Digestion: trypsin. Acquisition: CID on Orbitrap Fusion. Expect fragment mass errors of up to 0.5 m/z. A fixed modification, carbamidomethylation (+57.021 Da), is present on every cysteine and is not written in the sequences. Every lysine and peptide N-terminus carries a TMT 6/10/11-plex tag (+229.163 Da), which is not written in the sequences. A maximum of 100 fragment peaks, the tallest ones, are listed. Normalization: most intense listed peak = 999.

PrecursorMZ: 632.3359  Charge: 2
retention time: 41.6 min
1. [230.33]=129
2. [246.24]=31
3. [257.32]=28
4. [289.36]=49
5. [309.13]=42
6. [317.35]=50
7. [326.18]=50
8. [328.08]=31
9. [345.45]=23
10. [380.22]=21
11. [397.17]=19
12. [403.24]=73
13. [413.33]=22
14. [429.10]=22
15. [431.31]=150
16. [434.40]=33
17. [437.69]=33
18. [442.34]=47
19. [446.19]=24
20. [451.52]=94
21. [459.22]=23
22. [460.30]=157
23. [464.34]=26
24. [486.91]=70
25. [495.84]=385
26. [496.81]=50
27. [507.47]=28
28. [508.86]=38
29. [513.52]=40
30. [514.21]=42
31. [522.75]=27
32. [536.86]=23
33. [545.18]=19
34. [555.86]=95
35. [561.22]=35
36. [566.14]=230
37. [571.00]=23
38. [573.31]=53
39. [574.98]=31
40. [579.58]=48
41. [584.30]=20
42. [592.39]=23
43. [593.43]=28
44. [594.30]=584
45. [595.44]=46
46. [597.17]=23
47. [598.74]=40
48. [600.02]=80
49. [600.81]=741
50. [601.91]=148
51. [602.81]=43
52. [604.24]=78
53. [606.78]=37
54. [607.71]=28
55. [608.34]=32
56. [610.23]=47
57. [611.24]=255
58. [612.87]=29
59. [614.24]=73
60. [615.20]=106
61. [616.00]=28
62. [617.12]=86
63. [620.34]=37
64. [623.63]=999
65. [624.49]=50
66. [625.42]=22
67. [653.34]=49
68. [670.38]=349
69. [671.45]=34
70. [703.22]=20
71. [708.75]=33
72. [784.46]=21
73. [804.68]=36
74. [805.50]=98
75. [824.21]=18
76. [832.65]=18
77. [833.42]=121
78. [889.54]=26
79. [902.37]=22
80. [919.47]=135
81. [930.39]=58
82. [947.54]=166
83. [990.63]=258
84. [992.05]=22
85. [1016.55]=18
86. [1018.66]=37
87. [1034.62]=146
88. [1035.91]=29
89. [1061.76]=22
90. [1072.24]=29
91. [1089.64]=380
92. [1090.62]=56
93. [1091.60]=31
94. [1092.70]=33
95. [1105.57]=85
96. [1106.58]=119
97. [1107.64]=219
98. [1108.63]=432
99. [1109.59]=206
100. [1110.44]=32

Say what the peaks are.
{"y4^2+": 230.33, "y5": 573.31, "y6": 670.38, "y7": 833.42, "y8": 947.54, "b1": 317.35, "b2": 431.31, "b3": 594.30, "b5": 805.50, "b6": 919.47, "b7": 990.63, "b8": 1089.64, "y4-NH3": 442.34, "b2-H2O": 413.33, "a1": 289.36, "precursor-H2O^2+": 623.63, "b3 iso1": 595.44, "y6 iso1": 671.45, "b8 iso1": 1090.62}

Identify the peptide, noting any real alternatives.
SNYPNNAVR - 99%

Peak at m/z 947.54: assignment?
At m/z 947.54: y8, corresponding to the last 8 residues (NYPNNAVR), charge 1+.